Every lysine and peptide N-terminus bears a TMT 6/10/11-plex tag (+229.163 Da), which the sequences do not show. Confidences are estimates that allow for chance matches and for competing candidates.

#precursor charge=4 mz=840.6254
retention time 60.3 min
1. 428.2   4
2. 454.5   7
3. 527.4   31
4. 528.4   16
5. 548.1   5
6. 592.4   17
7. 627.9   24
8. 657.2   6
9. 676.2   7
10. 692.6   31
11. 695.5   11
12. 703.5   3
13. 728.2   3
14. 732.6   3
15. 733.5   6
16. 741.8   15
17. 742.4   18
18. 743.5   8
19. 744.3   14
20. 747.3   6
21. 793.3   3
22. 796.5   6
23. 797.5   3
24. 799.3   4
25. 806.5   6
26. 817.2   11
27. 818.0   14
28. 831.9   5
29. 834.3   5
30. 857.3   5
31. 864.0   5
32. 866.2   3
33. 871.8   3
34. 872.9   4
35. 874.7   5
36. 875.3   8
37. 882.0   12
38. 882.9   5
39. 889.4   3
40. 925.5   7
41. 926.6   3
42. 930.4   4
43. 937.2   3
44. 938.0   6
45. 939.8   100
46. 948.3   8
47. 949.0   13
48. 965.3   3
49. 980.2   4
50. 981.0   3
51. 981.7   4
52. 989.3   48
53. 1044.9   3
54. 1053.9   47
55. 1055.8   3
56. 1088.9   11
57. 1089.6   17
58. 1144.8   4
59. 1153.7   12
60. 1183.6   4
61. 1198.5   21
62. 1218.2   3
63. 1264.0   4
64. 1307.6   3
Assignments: 676.2 (y5) | 747.3 (y6 +A) | 834.3 (y7 +S) | 965.3 (y8 +M) | 744.3 (y13(2+)) | 882.0 (y15(2+) +EF) | 939.8 (y16(2+) +D) | 989.3 (y17(2+) +V) | 1053.9 (y18(2+) +E) | 1088.9 (y19(2+) +A) | 1153.7 (y20(2+) +E) | 1218.2 (y21(2+) +E) | 428.2 (b2 +VV) | 527.4 (b3 +V) | 695.5 (b5 +PA) | 796.5 (b6 +T) | 925.5 (b7 +E) | 1183.6 (b9 +EE) | 592.4 (b9(2+)) | 627.9 (b10(2+) +A) | 692.6 (b11(2+) +E) | 864.0 (b14(2+) +VDE) | 1198.5 (b20(2+)) | 817.2 (y14(2+) or y7-NH3) | 797.5 (b6 iso1) | 926.6 (b7 iso1)
Putative peptide: VVVPATEEEAEVDEFPTDGEMSAQEEDR, carrying a sodium ion in place of a proton (+21.982 Da) at an undetermined site
Certainty: probable, 90%
From protein: Pescadillo homolog (PES1, O00541)
Protein positions: 286-313
Species: Homo sapiens
Precursor neutral mass: 3358.472 Da

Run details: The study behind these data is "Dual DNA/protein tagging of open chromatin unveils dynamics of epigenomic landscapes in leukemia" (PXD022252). organism=Homo sapiens. Sample conditions: material: nuclear lysate; extract: streptavidin enrichment of biotin-tagged chromatin proteins. Peptides were produced with trypsin as the protease. The measurements used LTQ Orbitrap as the mass spectrometer and CID for fragmentation. Fragment masses are of low resolution, good to about 0.5 m/z.